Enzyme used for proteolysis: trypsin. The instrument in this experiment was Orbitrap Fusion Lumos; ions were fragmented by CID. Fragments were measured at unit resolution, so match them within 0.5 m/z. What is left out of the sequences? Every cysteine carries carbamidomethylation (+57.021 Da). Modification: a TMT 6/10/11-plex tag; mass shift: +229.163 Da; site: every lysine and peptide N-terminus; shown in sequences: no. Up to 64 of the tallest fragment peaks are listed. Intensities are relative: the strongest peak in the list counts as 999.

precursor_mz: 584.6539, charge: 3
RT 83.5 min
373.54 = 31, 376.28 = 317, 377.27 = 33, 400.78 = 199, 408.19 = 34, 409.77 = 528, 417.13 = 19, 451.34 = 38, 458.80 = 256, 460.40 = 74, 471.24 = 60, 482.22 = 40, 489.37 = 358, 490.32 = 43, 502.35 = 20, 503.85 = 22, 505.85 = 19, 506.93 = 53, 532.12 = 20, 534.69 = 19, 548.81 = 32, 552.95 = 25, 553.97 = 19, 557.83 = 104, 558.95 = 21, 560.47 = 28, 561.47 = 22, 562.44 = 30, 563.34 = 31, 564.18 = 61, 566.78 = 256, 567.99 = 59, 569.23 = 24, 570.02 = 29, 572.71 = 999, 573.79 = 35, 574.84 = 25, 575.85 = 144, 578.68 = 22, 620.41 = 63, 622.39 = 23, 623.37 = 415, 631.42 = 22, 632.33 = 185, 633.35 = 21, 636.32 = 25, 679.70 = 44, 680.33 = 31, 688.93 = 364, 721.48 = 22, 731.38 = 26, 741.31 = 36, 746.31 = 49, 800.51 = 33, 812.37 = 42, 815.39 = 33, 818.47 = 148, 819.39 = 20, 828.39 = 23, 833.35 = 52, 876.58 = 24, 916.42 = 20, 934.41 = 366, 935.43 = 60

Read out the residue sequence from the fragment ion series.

The neutral mass is 1750.940 Da for the 3+ precursor at m/z 584.6539.

y series, C-terminal residue first, counted from water plus a proton (19.018):
y1 376.28: +357.26 = K(+229.16)
y2 489.37: +113.09 = L/I
y3 620.41: +131.04 = M
y4 721.48: +101.07 = T
y5 818.47: +96.99 = P
Remaining mass between the last y ion and MH+: 933.48 = a stretch that the mass alone does not identify

The b-ion series, read from the N-terminus, with a start of 1.007 (one proton):
b 746.31: +745.30 = a stretch that the mass alone does not identify
b 833.35: +87.04 = S
b 934.41: +101.06 = T

From these steps alone: (745.30 Da)STPTMLK. L is written for L/I.

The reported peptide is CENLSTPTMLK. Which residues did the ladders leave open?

(+229.16)-C(+57.02)ENL weighs 745.363, for the gap of 745.30.
Total: 1750.936 Da calculated, 1750.940 Da from the precursor.

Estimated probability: 0.99
Annotated peaks: 376.28: y1+; 489.37: y2+; 620.41: y3+; 721.48: y4+; 818.47: y5+; 409.77: y5++; 503.85: y7++; 746.31: b4+; 833.35: b5+; 934.41: b6+; 566.78: b8++; 632.33: b9++; 688.93: b10++; 400.78: y5-H2O++; 458.80: b6-H2O++; 557.83: b8-H2O++; 623.37: b9-H2O++; 377.27: y1+ isotope; 490.32: y2+ isotope; 819.39: y5+ isotope; 935.43: b6+ isotope